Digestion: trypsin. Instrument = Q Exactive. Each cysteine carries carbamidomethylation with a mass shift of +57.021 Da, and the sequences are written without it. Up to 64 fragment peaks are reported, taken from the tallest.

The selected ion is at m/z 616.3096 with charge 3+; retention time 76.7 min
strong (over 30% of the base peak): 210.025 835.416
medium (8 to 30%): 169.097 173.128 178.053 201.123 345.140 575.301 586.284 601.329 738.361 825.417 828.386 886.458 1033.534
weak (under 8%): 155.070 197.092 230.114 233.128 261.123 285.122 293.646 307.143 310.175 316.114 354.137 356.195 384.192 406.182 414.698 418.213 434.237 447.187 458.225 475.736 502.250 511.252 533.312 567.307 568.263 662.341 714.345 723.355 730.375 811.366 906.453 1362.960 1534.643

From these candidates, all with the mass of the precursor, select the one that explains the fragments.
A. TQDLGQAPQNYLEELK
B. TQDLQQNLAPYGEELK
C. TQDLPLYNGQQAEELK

The answer is B. Matched b and y ion counts: 4 for A, 11 for B and 3 for C.

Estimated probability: 99%
Interpreted peaks: 835.416 is y7, 828.386 is b7, 586.284 is b5, 575.301 is y5, 738.361 is y6, 345.140 is b3, 230.114 is b2, 906.453 is y8, 447.187 is int(PYGE), 458.225 is b4, 418.213 is y7^2, 811.366 is b7-17, 714.345 is b6, 568.263 is b5-18, 356.195 is int(QNL), 316.114 is int(GEE)